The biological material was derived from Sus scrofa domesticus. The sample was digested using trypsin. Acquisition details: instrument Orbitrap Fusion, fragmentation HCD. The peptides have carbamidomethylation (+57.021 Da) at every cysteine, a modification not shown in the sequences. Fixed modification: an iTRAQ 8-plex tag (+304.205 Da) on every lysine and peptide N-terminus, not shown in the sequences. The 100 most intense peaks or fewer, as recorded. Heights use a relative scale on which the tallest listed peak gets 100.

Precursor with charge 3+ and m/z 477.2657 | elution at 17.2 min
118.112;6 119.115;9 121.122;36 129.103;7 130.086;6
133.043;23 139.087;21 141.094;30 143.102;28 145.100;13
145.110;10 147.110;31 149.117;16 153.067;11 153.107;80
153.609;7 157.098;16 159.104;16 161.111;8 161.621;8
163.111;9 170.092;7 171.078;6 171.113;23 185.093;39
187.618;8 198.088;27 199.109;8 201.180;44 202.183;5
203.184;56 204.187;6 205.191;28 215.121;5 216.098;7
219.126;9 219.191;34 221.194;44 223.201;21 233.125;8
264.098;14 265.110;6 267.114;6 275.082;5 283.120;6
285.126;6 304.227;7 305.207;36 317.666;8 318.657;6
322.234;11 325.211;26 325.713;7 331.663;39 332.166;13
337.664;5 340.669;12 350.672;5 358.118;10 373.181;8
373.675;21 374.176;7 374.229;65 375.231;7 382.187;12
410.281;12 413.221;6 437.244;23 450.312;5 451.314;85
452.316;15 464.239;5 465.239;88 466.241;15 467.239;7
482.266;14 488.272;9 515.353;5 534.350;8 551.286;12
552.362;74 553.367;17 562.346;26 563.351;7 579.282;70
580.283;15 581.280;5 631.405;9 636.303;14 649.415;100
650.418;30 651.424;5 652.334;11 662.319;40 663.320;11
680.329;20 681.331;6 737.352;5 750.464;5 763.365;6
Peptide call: CNTTPTK, 99%
Formula: C46[13C]14H104N16[15N]2O19S
Monoisotopic mass: 1428.7856 Da
Error: -7.2 ppm
Matched intensity: 41%
Identified fragments:
118.112,reporter
119.115,reporter
121.122,reporter
133.043,imm. C(cam)
325.211,y3²⁺
325.713,y3²⁺ iso1
437.244,a1
451.314,y1
452.316,y1 iso1
465.239,b1
466.241,b1 iso1
534.350,y2-H2O
551.286,a2
552.362,y2
553.367,y2 iso1
579.282,b2
580.283,b2 iso1
631.405,y3-H2O
649.415,y3
650.418,y3 iso1
651.424,y3 iso2
652.334,a3
662.319,b3-H2O
663.320,b3-H2O iso1
680.329,b3
681.331,b3 iso1
750.464,y4
763.365,b4-H2O